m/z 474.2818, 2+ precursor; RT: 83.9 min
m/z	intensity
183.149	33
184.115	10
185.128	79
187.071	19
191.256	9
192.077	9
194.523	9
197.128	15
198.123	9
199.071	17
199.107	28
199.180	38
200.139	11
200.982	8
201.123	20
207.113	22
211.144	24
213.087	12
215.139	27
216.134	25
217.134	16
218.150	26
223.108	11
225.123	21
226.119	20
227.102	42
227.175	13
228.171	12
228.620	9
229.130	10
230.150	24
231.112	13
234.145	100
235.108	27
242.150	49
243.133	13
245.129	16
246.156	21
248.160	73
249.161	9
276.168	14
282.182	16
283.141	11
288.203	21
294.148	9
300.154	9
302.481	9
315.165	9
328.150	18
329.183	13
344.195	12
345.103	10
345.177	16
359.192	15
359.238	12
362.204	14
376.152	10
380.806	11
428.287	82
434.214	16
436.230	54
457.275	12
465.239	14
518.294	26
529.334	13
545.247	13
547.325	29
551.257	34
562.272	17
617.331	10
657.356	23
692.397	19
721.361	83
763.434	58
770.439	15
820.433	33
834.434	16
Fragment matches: 185.13 -> b2 | 200.14 -> y2-H2O | 201.12 -> y2-NH3 | 218.15 -> y2 | 228.17 -> a3 | 428.29 -> y4 | 529.33 -> y5 | 617.33 -> b6 | 692.40 -> y6 | 763.43 -> y7
Suggested sequence: ALAYTPLAK (99%)
Calculated mass: 946.5488 Da
Error: +0.3 ppm
Intensity explained: 19%
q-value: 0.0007
Taxon: Chlorobaculum tepidum
Order not fixed by the main ion series: A1-L2, A8-K9

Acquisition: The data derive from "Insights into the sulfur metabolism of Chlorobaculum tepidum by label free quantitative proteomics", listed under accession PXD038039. The biological material was derived from Chlorobaculum tepidum TLS. Sample details: material: whole cell lysate; time: 40 hours post incubation. Peptides were produced with trypsin as the protease. The spectra were recorded with HCD fragmentation.